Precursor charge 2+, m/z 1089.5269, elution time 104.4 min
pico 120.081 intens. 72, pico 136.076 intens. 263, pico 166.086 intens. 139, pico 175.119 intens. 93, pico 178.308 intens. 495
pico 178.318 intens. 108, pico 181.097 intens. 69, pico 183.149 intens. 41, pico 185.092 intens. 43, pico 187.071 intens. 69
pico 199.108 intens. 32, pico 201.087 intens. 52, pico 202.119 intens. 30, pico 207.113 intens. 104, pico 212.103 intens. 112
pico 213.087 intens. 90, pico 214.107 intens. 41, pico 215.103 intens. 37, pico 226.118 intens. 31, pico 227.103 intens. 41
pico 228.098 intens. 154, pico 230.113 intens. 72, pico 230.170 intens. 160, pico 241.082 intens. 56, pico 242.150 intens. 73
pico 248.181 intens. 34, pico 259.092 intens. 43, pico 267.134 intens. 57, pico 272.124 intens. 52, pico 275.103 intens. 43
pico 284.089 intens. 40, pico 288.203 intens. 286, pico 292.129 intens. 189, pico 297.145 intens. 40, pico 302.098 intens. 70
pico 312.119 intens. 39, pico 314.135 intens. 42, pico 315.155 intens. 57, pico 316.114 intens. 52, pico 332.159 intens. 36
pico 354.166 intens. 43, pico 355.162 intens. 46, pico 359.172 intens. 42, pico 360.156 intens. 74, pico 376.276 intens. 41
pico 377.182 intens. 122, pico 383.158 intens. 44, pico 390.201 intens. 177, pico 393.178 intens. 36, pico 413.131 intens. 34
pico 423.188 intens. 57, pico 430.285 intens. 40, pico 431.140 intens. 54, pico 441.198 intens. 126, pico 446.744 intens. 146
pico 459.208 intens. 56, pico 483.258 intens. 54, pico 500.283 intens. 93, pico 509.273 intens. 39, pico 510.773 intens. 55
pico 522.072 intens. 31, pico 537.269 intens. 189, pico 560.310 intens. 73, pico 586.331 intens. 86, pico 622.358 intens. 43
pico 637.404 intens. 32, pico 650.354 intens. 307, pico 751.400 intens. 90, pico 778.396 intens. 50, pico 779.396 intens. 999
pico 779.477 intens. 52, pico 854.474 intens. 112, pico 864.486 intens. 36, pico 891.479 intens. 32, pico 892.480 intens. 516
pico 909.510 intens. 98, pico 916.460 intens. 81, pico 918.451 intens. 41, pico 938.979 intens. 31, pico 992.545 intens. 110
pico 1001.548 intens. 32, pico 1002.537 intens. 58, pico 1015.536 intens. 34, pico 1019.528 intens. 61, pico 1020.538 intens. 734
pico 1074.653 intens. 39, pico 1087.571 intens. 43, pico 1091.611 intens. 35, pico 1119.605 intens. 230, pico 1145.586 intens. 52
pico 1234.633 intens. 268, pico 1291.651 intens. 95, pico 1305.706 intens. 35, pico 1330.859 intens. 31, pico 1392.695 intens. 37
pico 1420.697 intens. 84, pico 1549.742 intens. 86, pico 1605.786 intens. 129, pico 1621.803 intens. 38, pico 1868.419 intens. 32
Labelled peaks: 166.09 -> y1, 267.13 -> y2, 390.20 -> b1, 537.27 -> b2, 650.35 -> b3, 779.40 -> b4, 892.48 -> b5, 1020.54 -> b6, 1119.61 -> b7, 1234.63 -> b8, 1291.65 -> b9, 1420.70 -> b10, 1549.74 -> b11, 377.18 -> y3-H2O, 1002.54 -> b6-H2O, 509.27 -> a2, 622.36 -> a3, 751.40 -> a4, 864.49 -> a5, 992.55 -> a6, 1091.61 -> a7, 1392.70 -> a10, 187.07 -> int. GE, 201.09 -> int. EA, 202.12 -> int. QT-CO, 212.10 -> int. QT-H2O, 215.10 -> int. VD, 230.11 -> int. QT, 241.08 -> int. EE-H2O, 242.15 -> int. LQ, 259.09 -> int. EE, 272.12 -> int. VDG, 284.09 -> int. DGE-H2O, 292.13 -> int. YQ, 302.10 -> int. DGE, 316.11 -> int. GEE, 393.18 -> int. YQT, 431.14 -> int. DGEE, 120.08 -> imm. F, 136.08 -> imm. Y, 230.17 -> intact tag
Putative peptide: [TMT6plex]-C[Carbamidomethyl]FLELQVDGEEAYQTF (90%)
Theoretical neutral mass: 2177.0190 Da
Intensity explained: 59%
Bond coverage: 13 of 15
Termini: one end was not made by the enzyme
Order not shown by the fragments: A12-Q14

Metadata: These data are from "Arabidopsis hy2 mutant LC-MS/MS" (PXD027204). The sample under study is from Arabidopsis thaliana. Recorded for this sample: strain: Col-4; material: seedlings; genotype: wild type; medium: half-strength Murashige and Skoog, 1% sucrose, agar; fraction: 5. The protease used was trypsin. Note that the data were acquired on Orbitrap Fusion Lumos with HCD fragmentation.